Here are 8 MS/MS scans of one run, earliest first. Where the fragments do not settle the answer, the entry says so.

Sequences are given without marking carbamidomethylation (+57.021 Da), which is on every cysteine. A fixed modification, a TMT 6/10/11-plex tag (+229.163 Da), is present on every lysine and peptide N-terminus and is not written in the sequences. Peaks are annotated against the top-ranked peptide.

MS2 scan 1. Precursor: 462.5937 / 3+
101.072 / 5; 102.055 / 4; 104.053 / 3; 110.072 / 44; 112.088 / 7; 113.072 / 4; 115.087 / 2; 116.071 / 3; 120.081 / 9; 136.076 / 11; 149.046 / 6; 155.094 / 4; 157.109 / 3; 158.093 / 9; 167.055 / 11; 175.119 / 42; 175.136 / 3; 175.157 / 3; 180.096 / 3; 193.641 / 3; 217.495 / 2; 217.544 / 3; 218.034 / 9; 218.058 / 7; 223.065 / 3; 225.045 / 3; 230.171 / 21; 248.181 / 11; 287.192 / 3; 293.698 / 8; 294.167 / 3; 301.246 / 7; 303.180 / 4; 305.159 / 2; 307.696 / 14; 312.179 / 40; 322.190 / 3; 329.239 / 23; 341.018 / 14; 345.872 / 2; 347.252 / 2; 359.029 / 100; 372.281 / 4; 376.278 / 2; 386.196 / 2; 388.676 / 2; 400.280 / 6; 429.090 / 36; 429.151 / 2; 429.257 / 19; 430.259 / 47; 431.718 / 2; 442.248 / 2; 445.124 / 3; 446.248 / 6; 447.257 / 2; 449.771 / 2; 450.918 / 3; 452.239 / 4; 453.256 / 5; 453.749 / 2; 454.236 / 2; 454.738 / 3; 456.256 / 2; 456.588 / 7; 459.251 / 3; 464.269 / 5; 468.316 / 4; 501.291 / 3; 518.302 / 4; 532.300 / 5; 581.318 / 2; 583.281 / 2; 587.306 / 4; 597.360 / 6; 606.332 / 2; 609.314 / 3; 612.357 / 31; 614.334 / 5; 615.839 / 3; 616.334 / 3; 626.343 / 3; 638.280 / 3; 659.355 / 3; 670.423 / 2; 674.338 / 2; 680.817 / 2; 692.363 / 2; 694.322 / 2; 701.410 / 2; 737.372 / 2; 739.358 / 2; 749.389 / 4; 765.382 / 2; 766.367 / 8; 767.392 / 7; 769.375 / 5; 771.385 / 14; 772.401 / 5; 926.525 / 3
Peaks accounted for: Q immonium 101.072 | E immonium 102.055 | H immonium 110.072 | R-17 immonium 112.088 | F immonium 120.081 | y1-18 157.109 | y1-17 158.093 | y1 175.119 | b1^2 193.641 | tag ion 230.171 | y2-17 305.159 | b3^2 307.696 | y2 322.190 | y6^2 386.196 | parent-18^3 456.256 | parent-17^3 456.588 | y3 459.251 | b2-17 468.316 | b7^2 532.300 | y4 587.306 | b3-17 597.360 | y5 674.338 | y6 771.385 | b6 926.525
Assignment: RVEPSQHFR as its M+1 isotope
Confidence: 99%
Chemical formula: C58[13C]4H98N19[15N]O16
Matched intensity: 28%
Cleavages seen: 7 of 8
Species: Rattus norvegicus

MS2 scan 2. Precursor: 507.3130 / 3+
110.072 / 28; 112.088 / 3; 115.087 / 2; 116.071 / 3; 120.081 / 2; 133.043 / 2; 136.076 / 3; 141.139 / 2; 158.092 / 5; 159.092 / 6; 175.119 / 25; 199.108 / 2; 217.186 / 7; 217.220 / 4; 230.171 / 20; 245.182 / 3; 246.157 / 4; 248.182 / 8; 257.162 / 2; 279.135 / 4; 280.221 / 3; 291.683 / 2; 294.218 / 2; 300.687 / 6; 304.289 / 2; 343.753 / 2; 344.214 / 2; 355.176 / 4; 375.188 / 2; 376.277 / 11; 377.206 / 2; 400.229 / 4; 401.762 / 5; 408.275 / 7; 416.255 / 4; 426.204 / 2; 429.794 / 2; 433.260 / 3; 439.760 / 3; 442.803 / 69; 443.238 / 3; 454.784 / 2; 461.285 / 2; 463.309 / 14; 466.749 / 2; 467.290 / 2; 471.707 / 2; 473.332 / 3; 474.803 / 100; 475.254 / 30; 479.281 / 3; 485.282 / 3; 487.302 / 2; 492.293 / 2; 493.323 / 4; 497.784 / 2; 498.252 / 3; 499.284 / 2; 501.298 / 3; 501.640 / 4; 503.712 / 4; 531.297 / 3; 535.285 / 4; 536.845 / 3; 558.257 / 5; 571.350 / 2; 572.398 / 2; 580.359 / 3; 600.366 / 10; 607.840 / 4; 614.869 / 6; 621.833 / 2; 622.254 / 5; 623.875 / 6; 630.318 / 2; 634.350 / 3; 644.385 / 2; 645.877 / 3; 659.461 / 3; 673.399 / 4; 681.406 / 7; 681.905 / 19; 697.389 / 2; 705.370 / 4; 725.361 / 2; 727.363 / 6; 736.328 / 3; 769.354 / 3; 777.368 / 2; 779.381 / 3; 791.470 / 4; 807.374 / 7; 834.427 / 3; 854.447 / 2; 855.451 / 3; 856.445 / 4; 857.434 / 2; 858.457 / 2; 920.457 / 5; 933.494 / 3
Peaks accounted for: R-17 immonium 112.088 | y1-17 158.092 | y1 175.119 | tag ion 230.171 | y2-17 257.162 | b1^2 294.218 | b2^2 343.753 | b3^2 408.275 | b5^2 493.323 | parent-17^3 501.640 | y5 535.285 | b6^2 536.845 | b7-18^2 571.350 | b7^2 580.359 | b8-18^2 614.869 | b8^2 623.875 | y6 634.350 | b9^2 673.399 | y8 834.427 | y9 933.494
Assignment: KVEAVSSSVR
Confidence: 90%
Chemical formula: C60[13C]8H120N16[15N]2O20
Matched intensity: 18%
Cleavages seen: 9 of 9
Species: Rattus norvegicus

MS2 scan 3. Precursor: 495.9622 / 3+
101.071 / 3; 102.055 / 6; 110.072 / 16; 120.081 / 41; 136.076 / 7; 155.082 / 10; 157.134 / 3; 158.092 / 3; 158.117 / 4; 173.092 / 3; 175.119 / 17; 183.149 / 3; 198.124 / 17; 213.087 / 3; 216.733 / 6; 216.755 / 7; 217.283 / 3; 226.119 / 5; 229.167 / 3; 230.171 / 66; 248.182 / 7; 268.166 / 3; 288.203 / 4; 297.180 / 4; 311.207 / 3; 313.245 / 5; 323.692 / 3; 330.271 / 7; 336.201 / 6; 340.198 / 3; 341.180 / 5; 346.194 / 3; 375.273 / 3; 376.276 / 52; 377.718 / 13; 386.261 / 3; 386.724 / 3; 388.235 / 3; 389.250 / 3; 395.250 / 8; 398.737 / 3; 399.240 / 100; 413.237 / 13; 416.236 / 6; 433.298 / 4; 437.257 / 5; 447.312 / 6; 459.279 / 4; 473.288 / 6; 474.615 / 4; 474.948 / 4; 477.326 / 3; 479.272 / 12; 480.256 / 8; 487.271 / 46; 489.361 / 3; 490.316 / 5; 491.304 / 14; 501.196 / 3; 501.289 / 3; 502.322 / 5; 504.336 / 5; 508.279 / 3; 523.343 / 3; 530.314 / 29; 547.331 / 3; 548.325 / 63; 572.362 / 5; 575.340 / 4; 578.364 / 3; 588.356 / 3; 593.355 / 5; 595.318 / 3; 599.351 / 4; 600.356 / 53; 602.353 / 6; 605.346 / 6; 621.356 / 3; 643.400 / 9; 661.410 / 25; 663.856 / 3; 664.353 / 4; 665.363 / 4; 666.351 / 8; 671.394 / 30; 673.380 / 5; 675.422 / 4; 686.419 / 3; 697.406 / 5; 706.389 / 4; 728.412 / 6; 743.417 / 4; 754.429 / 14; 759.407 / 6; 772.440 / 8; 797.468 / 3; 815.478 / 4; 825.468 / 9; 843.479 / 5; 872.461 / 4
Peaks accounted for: int AT[Dehydrated] 155.082 | int AT[Dehydrated]A 226.119 | tag ion 230.171 | int LAT[Dehydrated] 268.166 | y1 376.276 | a2 388.235 | y6-18^2 399.240 | b2 416.236 | a3 459.279 | y2-18 473.288 | b3 487.271 | y2 491.304 | y3-18 530.314 | y3 548.325 | a4 572.362 | b4 600.356 | y4-18 643.400 | y4 661.410 | b5 671.394 | b6 754.429 | y6-18 797.468 | y6 815.478 | b7 825.468
Assignment: DAALAT[Dehydrated]ALGDK
Confidence: 75%
Alternatives: another sequence or form (confidence 25%)

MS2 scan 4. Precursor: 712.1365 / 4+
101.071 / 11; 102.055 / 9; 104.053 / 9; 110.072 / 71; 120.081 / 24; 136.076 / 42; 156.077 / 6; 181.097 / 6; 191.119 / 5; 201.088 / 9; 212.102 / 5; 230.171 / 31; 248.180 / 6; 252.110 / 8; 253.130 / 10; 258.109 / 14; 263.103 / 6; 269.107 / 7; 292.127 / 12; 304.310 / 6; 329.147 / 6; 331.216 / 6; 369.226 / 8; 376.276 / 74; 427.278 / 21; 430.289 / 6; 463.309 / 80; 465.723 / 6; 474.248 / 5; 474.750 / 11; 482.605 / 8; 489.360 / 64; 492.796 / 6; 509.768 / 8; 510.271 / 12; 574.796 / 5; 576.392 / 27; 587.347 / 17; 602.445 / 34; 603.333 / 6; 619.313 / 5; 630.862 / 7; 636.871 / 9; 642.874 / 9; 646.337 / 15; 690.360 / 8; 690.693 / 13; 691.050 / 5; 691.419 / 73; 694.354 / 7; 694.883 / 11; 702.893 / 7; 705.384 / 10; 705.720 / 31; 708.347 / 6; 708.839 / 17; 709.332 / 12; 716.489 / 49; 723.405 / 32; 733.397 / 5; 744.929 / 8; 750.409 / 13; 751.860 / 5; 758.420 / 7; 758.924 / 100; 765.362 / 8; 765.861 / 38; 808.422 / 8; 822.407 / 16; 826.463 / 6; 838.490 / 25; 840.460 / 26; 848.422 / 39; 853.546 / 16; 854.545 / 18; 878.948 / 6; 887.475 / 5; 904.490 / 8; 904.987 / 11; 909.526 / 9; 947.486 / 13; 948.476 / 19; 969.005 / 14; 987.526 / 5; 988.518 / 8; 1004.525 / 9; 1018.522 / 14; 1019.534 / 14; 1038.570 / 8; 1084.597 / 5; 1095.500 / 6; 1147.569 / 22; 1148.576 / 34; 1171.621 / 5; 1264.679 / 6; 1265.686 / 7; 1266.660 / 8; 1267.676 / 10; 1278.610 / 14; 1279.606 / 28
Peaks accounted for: Q immonium 101.071 | E immonium 102.055 | F immonium 120.081 | Y immonium 136.076 | tag ion 230.171 | int GAY 292.127 | int QEA 329.147 | y1 376.276 | y2 463.309 | y3 576.392 | b6^2 587.347 | b7^2 630.862 | y4 691.419 | b9^2 723.405 | b10-17^2 750.409 | b10^2 758.924 | y5 838.490 | b11^2 840.460 | b12^2 904.490 | b12^2 isotope 904.987 | y6 909.526 | b13^2 969.005 | b14^2 1004.525 | y7 1038.570
Assignment: KQTIEN[Deamidated]SQGAYQEAFDISK
Confidence: 85%
Alternatives: KQ[Deamidated]TIENSQGAYQEAFDISK (confidence 15%)
Localization is not certain.
Chemical formula: C117[13C]12H204N27[15N]3O41
Matched intensity: 40%
Cleavages seen: 12 of 18
Species: Rattus norvegicus

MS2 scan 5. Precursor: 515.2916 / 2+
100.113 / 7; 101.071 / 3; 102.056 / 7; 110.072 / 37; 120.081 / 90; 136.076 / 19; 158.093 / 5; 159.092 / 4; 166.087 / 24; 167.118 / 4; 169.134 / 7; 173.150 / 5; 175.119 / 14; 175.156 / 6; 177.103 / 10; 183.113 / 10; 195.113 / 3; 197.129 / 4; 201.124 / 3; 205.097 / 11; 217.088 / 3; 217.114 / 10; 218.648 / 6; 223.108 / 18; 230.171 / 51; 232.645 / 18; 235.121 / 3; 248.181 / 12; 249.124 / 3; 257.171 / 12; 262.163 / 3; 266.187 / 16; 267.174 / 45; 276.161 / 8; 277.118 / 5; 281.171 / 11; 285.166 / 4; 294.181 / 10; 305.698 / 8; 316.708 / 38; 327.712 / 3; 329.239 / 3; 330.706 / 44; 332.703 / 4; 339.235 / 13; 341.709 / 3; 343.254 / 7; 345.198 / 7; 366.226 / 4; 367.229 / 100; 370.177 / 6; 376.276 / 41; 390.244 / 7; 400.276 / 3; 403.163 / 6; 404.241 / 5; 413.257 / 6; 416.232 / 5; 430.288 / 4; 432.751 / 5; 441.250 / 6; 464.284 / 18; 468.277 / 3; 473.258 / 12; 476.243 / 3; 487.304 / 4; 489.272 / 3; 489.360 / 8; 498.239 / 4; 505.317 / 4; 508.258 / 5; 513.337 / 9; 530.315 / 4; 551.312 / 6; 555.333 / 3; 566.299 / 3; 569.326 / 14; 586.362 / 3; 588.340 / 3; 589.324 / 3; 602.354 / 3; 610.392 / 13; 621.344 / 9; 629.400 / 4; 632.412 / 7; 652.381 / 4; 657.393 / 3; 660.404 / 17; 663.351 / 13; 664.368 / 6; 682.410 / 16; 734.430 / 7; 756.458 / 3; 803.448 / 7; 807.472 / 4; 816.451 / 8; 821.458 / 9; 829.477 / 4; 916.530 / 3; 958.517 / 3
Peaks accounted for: H immonium 110.072 | F immonium 120.081 | y1 166.087 | y2-18 205.097 | y2 223.108 | tag ion 230.171 | int PPV 294.181 | b4^2 330.706 | a1 339.235 | b1 367.229 | y3 370.177 | b5^2 404.241 | b6^2 432.751 | int PPVF 441.250 | b2 464.284 | y5 566.299 | a4 632.412 | b4 660.404 | y6 663.351 | b5 807.472
Assignment: HPPVFGF
Confidence: 85%
Alternatives: another sequence or form (confidence 15%)
Chemical formula: C49[13C]4H73N10[15N]O10
Matched intensity: 44%
Cleavages seen: 5 of 6
Cleavage: one end was not made by the enzyme

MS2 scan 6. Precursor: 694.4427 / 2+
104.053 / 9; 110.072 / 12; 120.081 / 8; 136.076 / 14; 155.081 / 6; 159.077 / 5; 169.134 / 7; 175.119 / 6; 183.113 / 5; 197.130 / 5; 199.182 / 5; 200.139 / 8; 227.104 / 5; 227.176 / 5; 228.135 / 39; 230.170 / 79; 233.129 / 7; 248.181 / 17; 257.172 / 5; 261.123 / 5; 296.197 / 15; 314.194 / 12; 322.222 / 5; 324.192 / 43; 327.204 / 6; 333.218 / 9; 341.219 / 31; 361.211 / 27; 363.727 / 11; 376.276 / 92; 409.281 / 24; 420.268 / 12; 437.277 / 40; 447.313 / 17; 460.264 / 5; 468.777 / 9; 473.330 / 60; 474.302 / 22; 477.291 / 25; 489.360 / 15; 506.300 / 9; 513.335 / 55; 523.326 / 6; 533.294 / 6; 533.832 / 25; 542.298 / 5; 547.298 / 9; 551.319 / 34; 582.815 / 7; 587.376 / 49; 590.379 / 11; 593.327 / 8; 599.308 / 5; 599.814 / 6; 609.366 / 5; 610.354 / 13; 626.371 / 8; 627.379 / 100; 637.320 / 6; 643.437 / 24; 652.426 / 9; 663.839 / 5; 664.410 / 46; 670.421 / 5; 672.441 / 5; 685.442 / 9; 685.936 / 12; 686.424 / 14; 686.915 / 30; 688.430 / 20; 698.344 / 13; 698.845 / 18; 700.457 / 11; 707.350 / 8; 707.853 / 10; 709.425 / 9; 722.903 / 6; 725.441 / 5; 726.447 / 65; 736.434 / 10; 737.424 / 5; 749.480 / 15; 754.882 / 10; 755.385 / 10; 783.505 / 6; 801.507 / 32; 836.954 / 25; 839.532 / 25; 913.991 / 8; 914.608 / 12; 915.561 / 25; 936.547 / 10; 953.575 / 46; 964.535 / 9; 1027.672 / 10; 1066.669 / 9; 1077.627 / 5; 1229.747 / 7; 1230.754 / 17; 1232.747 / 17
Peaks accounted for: M immonium 104.053 | tag ion 230.170 | a1 333.218 | b1 361.211 | y1 376.276 | y2 473.330 | b2 474.302 | b3 587.376 | b4-18 670.421 | parent-18^2 685.442 | parent-17^2 685.936 | b4 688.430 | y4 700.457 | b5-18 783.505 | b5 801.507 | b6 915.561 | y7 1027.672
Assignment: MLLTINPK
Confidence: 99%
Chemical formula: C58[13C]8H116N12[15N]2O15S
Matched intensity: 27%
Cleavages seen: 7 of 7
Cleavage: one end was not made by the enzyme

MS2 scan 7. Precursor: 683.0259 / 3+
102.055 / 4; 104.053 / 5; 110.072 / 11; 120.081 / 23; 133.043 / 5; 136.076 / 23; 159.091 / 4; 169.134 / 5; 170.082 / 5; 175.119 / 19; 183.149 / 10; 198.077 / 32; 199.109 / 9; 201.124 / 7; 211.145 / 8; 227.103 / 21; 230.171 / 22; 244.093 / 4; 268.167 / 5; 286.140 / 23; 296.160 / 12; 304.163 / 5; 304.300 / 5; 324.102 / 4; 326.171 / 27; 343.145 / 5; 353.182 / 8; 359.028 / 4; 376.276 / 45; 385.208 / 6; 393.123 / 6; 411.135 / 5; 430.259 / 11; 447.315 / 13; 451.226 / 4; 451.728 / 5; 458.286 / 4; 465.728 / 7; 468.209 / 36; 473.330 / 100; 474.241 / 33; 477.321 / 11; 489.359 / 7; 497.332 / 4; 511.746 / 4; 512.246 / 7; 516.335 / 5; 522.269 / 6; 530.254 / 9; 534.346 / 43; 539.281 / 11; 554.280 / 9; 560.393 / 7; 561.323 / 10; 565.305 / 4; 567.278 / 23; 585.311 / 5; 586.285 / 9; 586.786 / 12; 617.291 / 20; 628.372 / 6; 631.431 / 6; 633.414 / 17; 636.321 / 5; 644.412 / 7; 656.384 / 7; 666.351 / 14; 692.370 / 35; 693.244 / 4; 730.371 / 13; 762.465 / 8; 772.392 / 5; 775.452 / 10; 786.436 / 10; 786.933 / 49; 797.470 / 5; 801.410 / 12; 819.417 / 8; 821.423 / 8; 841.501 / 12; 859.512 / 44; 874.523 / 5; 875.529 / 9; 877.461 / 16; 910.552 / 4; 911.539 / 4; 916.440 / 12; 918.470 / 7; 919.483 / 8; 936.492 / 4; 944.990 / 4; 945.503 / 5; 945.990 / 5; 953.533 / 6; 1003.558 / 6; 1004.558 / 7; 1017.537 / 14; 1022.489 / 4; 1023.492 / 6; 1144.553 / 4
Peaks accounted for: E immonium 102.055 | M immonium 104.053 | y1 175.119 | tag ion 230.171 | y2 304.163 | b3-64 497.332 | y4-18 512.246 | y4 530.254 | b3 561.323 | y5 617.291 | b4-64 628.372 | b4 692.370 | y6 730.371 | y7 801.410 | y8 916.440 | b7-64 953.533 | b7 1017.537 | y10 1144.553
Assignment: M[Oxidation]LAMPLDLDALSPEER as its M+1 isotope
Confidence: 80%
Alternatives: MLAM[Oxidation]PLDLDALSPEER as its M+1 isotope (confidence 5%)
Localization is not certain.
Species: Rattus norvegicus

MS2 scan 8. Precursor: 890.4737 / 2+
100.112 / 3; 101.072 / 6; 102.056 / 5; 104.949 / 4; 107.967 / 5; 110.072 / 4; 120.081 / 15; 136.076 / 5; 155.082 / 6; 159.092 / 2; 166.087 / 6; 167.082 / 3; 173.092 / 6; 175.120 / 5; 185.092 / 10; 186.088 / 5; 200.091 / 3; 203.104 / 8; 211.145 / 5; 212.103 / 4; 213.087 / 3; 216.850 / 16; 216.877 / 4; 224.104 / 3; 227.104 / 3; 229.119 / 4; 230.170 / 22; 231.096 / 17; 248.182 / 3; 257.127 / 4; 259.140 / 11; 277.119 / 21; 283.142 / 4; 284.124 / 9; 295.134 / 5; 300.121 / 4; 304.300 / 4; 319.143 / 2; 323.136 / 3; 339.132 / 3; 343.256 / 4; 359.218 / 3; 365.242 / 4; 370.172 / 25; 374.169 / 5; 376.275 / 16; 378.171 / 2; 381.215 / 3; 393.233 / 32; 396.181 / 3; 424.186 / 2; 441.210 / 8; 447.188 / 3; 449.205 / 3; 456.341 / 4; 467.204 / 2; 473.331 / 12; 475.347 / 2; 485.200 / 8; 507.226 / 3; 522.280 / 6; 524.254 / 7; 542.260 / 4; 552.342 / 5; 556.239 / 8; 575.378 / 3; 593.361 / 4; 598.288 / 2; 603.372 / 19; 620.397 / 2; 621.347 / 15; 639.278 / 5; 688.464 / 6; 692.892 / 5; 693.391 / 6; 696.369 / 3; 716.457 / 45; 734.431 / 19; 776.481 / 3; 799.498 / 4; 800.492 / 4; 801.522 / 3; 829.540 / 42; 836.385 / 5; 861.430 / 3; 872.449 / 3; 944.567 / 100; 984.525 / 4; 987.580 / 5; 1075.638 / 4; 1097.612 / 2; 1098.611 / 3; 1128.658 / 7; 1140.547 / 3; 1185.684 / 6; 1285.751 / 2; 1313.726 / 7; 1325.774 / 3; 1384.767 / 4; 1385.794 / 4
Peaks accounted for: Q immonium 101.072 | E immonium 102.056 | F immonium 120.081 | Y immonium 136.076 | int AT-18 155.082 | y1 166.087 | int PS-18 167.082 | int AT 173.092 | int PS 185.092 | int GQ 186.088 | int PL 211.145 | int DP 213.087 | int ID 229.119 | tag ion 230.170 | int GQA 257.127 | y2-18 277.119 | y2 295.134 | int DPS 300.121 | a1 365.242 | int PSGQ 370.172 | y3-18 378.171 | b1 393.233 | y3 396.181 | int PSGQA 441.210 | y4-18 449.205 | int PSGQAT 542.260 | int PLIID 552.342 | a3 575.378 | b3 603.372 | a4 688.464 | b4 716.457 | b5 829.540 | y8 836.385 | b6 944.567 | b8 1128.658 | b9 1185.684 | b10 1313.726 | b11 1384.767
Assignment: YPLIIDPSGQATEF
Confidence: 99%
Chemical formula: C80[13C]4H127N16[15N]O25
Matched intensity: 59%
Cleavages seen: 11 of 13
Cleavage: one end was not made by the enzyme

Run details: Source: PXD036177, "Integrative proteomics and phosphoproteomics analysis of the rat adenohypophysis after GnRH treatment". Sampled organism(s): Rattus norvegicus. Digestion was done with trypsin. The spectra come from Q Exactive HF, and fragmentation was by HCD.